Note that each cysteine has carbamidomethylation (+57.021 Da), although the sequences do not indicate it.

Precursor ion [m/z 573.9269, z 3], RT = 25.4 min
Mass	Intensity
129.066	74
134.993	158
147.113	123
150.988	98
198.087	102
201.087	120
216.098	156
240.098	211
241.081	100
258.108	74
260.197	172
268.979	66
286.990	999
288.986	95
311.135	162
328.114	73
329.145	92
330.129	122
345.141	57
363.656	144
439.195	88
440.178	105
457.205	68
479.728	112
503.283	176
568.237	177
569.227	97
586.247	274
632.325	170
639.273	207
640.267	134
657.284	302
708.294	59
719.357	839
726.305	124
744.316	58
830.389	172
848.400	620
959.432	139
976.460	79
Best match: QQAEEASQESENELK (confident, 99%)
Precursor mass error: -0.4 ppm
Species: Homo sapiens
Precursor neutral mass: 1718.759 Da
Order not fixed by the main ion series: Q1-E4, N12-E13
Peak annotations: 147.113 -> y1, 260.197 -> y2, 503.283 -> y4, 632.325 -> y5, 719.357 -> y6, 848.400 -> y7, 976.460 -> y8, 457.205 -> b4, 586.247 -> b5, 657.284 -> b6, 744.316 -> b7, 830.389 -> y7-18, 959.432 -> y8-17, 479.728 -> y8-18^2+, 240.098 -> b2-17, 311.135 -> b3-17, 439.195 -> b4-18, 440.178 -> b4-17, 568.237 -> b5-18, 639.273 -> b6-18, 726.305 -> b7-18, 198.087 -> int SQ-18, 201.087 -> int AE, 216.098 -> int SQ, 258.108 -> int QE, 329.145 -> int QAE, 330.129 -> int AEE, 345.141 -> int SQE

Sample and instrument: Organism(s): Homo sapiens. Enzyme: trypsin. Acquired with HCD fragmentation.